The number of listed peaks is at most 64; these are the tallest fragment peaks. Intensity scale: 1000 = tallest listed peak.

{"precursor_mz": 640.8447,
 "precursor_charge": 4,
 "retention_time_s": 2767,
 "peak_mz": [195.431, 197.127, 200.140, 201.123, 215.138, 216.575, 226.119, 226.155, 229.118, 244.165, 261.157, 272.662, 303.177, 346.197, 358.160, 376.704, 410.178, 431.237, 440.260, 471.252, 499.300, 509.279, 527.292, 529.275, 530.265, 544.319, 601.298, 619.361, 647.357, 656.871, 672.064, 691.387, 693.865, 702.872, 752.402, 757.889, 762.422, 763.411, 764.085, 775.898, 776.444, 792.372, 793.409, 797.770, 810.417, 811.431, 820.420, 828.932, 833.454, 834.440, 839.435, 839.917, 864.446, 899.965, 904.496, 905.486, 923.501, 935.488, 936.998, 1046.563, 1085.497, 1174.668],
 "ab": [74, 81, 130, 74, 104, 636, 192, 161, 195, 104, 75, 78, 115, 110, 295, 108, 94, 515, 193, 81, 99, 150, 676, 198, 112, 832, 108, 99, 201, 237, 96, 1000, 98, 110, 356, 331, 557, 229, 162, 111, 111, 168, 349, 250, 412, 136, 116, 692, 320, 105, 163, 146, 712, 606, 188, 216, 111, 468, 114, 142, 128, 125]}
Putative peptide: RSPVSPQLQQQHQAAAAAFLQQR
Est. probability: 99%
Modified residues: none
Share of listed intensity explained: 64%
From protein: Cytoplasmic polyadenylation element-binding protein 2 (Cpeb2, Q812E0)
Species: Mus musculus
Order not fixed by the main ion series: R1-V4, P6-Q7, L8-H12, Q22-R23
Marked peaks:
* 197.127 = int. PV
* 226.119 = int. PQ
* 261.157 = int. FL
* 272.662 = y4^2+
* 303.177 = y2
* 346.197 = y5^2+
* 376.704 = b7^2+
* 431.237 = y3
* 440.260 = b4
* 499.300 = a5
* 509.279 = b5-H2O
* 527.292 = b5
* 529.275 = b14^3+
* 544.319 = y4
* 691.387 = y5
* 693.865 = b12^2+
* 752.402 = b7
* 757.889 = b13^2+
* 762.422 = y6
* 775.898 = y14-NH3^2+
* 793.409 = b14^2+
* 820.420 = b15-NH3^2+
* 828.932 = b15^2+
* 833.454 = y7
* 839.917 = y15-NH3^2+
* 864.446 = b16^2+
* 899.965 = b17^2+
* 904.496 = y8
* 935.488 = b18^2+
* 1046.563 = y10
Probable co-eluting peptide: LDELYGTWRK [z=2] - b2 229.118, b3 358.160, y5 647.357, b7 792.372, y7 923.501

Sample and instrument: The sample is from Mus musculus. Digestion: trypsin. The measurements used Q Exactive HF-X as the mass spectrometer and HCD for fragmentation.